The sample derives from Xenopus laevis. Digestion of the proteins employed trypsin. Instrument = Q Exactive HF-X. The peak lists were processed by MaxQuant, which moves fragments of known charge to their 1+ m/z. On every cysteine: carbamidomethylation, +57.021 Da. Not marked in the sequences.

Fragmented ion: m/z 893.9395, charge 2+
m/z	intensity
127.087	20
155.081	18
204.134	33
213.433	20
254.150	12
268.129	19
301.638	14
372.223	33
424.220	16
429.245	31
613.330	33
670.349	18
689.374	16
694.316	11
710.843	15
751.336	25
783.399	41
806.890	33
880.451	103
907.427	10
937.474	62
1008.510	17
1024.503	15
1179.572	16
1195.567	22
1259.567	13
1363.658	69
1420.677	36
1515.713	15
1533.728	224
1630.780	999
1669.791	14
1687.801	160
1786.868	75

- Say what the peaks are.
    127.09 GP-CO internal
  155.08 GP internal
  204.13 y2+
  254.15 b3+
  268.13 GPP[+15.9949] internal
  372.22 y4+
  424.22 b5+
  429.25 y5+
  613.33 y7+
  670.35 y8+
  710.84 y17++
  783.40 y9+
  806.89 y19-H2O++
  880.45 y10+
  907.43 b11+
  937.47 y11+
  1024.50 y12+
  1195.57 y14+
  1363.66 y16+
  1420.68 y17+
  1515.71 y18-H2O+
  1533.73 y18+
  1630.78 y19+
  1669.79 y20-H2O+
  1687.80 y20+
  1786.87 prec+

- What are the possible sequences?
  VGPP[+15.9949]GPAGNSGPP[+15.9949]GPSGPAGK, probable, 90%

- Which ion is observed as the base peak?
  The signal at m/z 1630.780 is annotated y19+: the last 19 residues (PPGPAGNSGPPGPSGPAGK), charge 1+.